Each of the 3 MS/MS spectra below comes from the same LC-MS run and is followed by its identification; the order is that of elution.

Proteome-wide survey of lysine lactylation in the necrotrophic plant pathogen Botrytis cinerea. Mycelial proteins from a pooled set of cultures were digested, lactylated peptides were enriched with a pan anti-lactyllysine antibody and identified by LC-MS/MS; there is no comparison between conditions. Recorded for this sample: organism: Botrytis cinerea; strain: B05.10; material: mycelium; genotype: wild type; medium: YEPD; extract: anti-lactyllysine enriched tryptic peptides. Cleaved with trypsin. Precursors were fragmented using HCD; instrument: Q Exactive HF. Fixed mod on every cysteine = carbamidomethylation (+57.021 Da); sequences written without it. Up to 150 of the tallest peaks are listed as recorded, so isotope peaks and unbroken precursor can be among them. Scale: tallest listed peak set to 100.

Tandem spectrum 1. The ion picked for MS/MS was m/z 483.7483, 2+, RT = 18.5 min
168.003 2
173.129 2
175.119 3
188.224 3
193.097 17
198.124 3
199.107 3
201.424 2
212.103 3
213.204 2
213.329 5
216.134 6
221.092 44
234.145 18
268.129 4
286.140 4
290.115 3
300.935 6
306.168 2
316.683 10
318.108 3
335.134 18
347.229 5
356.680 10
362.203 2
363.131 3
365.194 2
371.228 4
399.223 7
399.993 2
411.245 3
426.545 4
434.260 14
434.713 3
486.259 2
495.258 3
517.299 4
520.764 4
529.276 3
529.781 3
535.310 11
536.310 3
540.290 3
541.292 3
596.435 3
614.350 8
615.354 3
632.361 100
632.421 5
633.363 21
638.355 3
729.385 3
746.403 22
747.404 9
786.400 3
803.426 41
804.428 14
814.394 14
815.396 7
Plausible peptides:
* YGNPTSLSK, probability 0.99
Formula: C42H67N11O15 | Theoretical neutral mass: 965.4818 Da | Intensity explained: 77% | Bonds covered: 7 of 8 | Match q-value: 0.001 | Observed mass: 965.482 Da
Ion assignments: y6 = 632.361, b2 = 221.092, y8 = 803.426, y7 = 746.403, y6 13C = 633.363, b3 = 335.134, y2 = 234.145, a2 = 193.097, y4 = 434.260, y8 13C = 804.428, y5 = 535.310, y6^2 = 316.683, y7 13C = 747.404, y6-H2O = 614.350, int(PTSL) = 399.223, y2-H2O = 216.134, y3 = 347.229, y5-H2O = 517.299, int(PTS) = 286.140, int(PTS-H2O) = 268.129, y8-NH3 = 786.400, int(PT) = 199.107, b3-NH3 = 318.108, y6-H2O 13C = 615.354, y5 13C = 536.310, int(NP) = 212.103, int(PTSLS) = 486.259, y7-NH3^2 = 365.194

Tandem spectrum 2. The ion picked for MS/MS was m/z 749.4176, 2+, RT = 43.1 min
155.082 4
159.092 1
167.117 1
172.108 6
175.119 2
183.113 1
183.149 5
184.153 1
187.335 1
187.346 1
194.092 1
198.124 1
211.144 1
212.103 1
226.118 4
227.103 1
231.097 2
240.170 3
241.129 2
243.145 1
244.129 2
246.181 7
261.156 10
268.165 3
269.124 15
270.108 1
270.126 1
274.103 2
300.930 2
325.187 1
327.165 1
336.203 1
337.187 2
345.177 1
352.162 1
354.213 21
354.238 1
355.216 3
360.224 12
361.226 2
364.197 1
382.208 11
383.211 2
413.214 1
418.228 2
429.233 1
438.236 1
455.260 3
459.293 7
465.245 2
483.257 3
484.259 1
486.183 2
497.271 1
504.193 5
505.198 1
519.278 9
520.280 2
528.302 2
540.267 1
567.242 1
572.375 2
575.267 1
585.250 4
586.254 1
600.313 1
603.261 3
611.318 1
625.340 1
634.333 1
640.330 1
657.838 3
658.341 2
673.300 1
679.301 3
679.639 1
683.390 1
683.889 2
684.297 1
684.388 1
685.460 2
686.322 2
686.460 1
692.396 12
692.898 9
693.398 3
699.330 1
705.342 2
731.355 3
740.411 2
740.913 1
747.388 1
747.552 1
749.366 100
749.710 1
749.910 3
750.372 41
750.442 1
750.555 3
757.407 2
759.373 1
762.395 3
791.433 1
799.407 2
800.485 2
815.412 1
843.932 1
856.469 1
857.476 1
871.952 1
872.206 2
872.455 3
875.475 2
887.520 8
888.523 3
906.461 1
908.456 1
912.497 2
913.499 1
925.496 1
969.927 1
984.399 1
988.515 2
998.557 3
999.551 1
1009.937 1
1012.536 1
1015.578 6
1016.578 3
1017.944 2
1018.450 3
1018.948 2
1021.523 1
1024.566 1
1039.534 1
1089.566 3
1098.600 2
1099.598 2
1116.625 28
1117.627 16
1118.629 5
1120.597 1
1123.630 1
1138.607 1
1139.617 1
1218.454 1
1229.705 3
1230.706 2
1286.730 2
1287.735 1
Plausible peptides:
* GGPGITQSDLLVVNK, probability 0.99
Formula: C65H112N18O22 | Theoretical neutral mass: 1496.8199 Da | Intensity explained: 43% | Bonds covered: 12 of 14 | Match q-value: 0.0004 | Observed mass: 1496.821 Da
Ion assignments: y10 = 1116.625, a5 = 354.213, y10 13C = 1117.627, b4 = 269.124, y13^2 = 692.396, y3 = 360.224, b5 = 382.208, y2 = 261.156, y13^2 13C = 692.898, y8 = 887.520, y4 = 459.293, y9 = 1015.578, y10 13C2 = 1118.629, int(GP) = 155.082, y9 13C = 1016.578, a5 13C = 355.216, b6 = 483.257, y13^2 13C2 = 693.398, y11 = 1229.705, int(PGI) = 268.165, a6 = 455.260, y9-NH3 = 998.557, y8 13C = 888.523, y2-NH3 = 244.129, y5 = 572.375, y12 = 1286.730, prec-H2O^2 = 740.411, b6-H2O = 465.245, y6 = 685.460, y10-NH3 = 1099.598, y7 = 800.485, y13-NH3^2 = 683.889, b5 13C = 383.211, y3 13C = 361.226, y11 13C = 1230.706, a4 = 241.129, b3 = 212.103, b11-H2O = 1021.523, y13-H2O^2 = 683.390, y12 13C = 1287.735, int(PGITQ) = 497.271, int(GPGI) = 325.187, y2-H2O = 243.145, y6 13C = 686.460, prec-H2O^2 13C = 740.913, b11 = 1039.534, b7 = 611.318, b12-H2O = 1120.597, int(SDLL) = 429.233, b5-H2O = 364.197, b4 13C = 270.126, b12 = 1138.607, b3-H2O = 194.092, b6 13C = 484.259, y13-NH3^2 13C = 684.388

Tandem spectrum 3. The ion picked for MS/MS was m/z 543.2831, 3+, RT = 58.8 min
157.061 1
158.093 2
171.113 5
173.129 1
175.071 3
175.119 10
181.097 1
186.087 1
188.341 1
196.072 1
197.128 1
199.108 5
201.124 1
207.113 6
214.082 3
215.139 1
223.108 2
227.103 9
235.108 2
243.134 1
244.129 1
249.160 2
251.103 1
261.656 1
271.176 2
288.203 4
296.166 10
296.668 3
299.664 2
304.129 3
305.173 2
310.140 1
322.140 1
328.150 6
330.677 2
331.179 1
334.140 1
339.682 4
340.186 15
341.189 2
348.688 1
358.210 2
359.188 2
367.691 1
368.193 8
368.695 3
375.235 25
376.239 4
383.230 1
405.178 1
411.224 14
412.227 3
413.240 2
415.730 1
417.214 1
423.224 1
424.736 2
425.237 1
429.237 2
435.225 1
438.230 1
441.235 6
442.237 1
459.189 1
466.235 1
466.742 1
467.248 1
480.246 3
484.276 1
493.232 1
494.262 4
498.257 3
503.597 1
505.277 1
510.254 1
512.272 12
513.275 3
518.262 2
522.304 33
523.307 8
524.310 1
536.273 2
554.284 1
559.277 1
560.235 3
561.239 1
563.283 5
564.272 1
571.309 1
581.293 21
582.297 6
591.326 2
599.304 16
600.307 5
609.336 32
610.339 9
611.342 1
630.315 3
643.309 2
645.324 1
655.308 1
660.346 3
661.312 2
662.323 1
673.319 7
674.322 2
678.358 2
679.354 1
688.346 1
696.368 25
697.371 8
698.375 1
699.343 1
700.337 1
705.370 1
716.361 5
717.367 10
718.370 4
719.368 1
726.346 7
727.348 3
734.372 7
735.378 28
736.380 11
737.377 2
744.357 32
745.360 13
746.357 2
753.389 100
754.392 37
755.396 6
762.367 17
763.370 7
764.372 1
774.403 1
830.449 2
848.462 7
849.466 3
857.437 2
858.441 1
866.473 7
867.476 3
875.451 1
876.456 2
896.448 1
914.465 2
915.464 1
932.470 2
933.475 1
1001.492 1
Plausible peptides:
* TPELASYLGSSFSLR, probability 0.99
Formula: C73H114N18O24 | Theoretical neutral mass: 1626.8253 Da | Intensity explained: 86% | Bonds covered: 13 of 14 | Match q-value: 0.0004 | Observed mass: 1626.827 Da
Ion assignments: y7 = 753.389, y7 13C = 754.392, y4 = 522.304, y5 = 609.336, b7-H2O = 744.357, y7-H2O = 735.378, y6 = 696.368, y3 = 375.235, b6-H2O = 581.293, b7 = 762.367, b6 = 599.304, int(PEL) = 340.186, int(PELA) = 411.224, b7-H2O 13C = 745.360, b5 = 512.272, y7-H2O 13C = 736.380, y1 = 175.119, y5-H2O^2 = 296.166, y5 13C = 610.339, int(PE) = 227.103, y6 13C = 697.371, y4 13C = 523.307, y7-H2O^2 = 368.193, a7 = 734.372, y8 = 866.473, b7 13C = 763.370, y8-H2O = 848.462, b4 = 441.235, y7 13C2 = 755.396, b3 = 328.150, int(SF-CO) = 207.113, b6-H2O 13C = 582.297, b2 = 199.108, a2 = 171.113, b6 13C = 600.307, y2 = 288.203, b5-H2O = 494.262, y6-H2O^2 = 339.682, y3 13C = 376.239, int(PELAS) = 498.257, y7-H2O^2 13C = 368.695, y8 13C = 867.476, y5-H2O^2 13C = 296.668, b5 13C = 513.275, int(SS) = 175.071, int(PELA) 13C = 412.227, int(ASY-H2O) = 304.129, y8-H2O 13C = 849.466, y3-NH3 = 358.210, b9-H2O = 914.465, b8-H2O = 857.437, int(SY-CO) = 223.108, a4 = 413.240, int(SF) = 235.108, y8-H2O^2 = 424.736, y5-H2O = 591.326, int(PEL) 13C = 341.189, b9 = 932.470, y1-NH3 = 158.093, y2-NH3 = 271.176, b7-H2O 13C2 = 746.357, y6-H2O = 678.358, y7-H2O 13C2 = 737.377, b8 13C = 876.456, y5^2 = 305.173, b8 = 875.451, int(ASY) = 322.140, b3-H2O = 310.140, b4-H2O = 423.224, int(SS-H2O) = 157.061, y5 13C2 = 611.342, y6 13C2 = 698.375, y4^2 = 261.656, b4 13C = 442.237, y4-NH3 = 505.277, a6 = 571.309, int(EL-CO) = 215.139, y4 13C2 = 524.310, b7 13C2 = 764.372, a5 = 484.276, b10-H2O = 1001.492, b8-H2O 13C = 858.441, b9 13C = 933.475, int(EL) = 243.134, b9-H2O 13C = 915.464, int(SL) = 201.124, y6^2 = 348.688, int(SY) = 251.103, int(LASY) = 435.225, int(SL-CO) = 173.129, y8-H2O^2 13C = 425.237, b2-H2O = 181.097